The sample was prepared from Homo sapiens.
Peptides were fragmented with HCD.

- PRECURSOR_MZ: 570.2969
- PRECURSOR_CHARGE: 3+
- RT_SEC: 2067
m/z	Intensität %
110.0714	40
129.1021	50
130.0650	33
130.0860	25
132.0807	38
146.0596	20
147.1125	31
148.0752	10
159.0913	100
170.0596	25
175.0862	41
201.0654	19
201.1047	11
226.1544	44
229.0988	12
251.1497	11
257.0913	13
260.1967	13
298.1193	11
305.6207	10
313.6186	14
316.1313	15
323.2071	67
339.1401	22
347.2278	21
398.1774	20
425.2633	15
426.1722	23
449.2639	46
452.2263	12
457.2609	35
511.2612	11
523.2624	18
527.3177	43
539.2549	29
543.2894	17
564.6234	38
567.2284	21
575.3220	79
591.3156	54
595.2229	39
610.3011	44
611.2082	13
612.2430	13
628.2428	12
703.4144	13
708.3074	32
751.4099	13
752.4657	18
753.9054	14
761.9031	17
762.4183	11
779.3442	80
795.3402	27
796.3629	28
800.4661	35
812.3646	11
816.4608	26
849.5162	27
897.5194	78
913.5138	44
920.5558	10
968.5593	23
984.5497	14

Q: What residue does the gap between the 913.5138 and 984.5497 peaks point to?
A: With a residue mass of 71.0371, alanine (A) matches the gap of 71.0359.

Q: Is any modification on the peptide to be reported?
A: Yes. Modification(s): oxidation on M12.

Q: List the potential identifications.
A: WSSNHLAPPKPM[Oxidation]SLK [secure]

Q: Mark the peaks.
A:
mz,ion
110.0714,H immonium
129.1021,y1-H2O
130.0860,y1-NH3
147.1125,y1
159.0913,W immonium
260.1967,y2
298.1193,b5-NH3^2
323.2071,int PPK
339.1401,int SNH
347.2278,y3
425.2633,y8-CH4SO^2
426.1722,int SSNH
452.2263,int SNHL
457.2609,y8^2
527.3177,y5-CH4SO
564.6234,precursor-NH3^3
591.3156,y5
595.2229,b5-NH3
708.3074,b6-NH3
752.4657,y7-CH4SO
761.9031,y14^2
779.3442,b7-NH3
796.3629,b7
816.4608,y7
849.5162,y8-CH4SO
913.5138,y8
920.5558,y9-CH4SO
984.5497,y9